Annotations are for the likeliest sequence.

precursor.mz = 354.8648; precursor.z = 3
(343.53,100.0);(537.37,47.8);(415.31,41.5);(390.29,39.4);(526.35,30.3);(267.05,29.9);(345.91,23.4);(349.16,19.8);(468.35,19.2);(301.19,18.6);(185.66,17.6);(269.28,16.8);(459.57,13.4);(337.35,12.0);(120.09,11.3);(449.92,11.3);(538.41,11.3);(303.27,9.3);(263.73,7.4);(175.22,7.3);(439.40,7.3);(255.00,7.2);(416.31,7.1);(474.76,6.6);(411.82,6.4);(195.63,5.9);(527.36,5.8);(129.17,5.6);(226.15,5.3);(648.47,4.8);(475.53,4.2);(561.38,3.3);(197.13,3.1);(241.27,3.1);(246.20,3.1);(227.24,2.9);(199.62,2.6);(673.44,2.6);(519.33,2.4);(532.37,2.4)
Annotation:
y_4: 537.37
y_3: 390.29
b_4: 526.35
parent-H2O+++: 349.16
b_2: 301.19
y_4++: 269.28
b_5++: 337.35
imm. F: 120.09
y_4 isotope: 538.41
y_2: 303.27
b_4++: 263.73
y_1: 175.22
y_3++: 195.63
b_4 isotope: 527.36
b_3++: 199.62
b_5: 673.44
y_4-H2O: 519.33
Leading candidate: [Carbamidomethyl]-RSPQFSKR [70%]; else none of these [30%]
Measured neutral mass: 1061.573 Da

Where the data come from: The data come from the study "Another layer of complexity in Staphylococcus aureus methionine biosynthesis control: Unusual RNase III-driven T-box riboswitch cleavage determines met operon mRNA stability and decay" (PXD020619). Sample source (organism): Staphylococcus aureus subsp. aureus str. Newman. Recorded for this sample: strain: Newman; material: cells; medium: chemically defined medium without methionine; treatment: methionine addition after methionine deprivation; dose: 10 mM methionine. The sample was digested using trypsin. The fragment scans are low resolution (about ±0.5 m/z).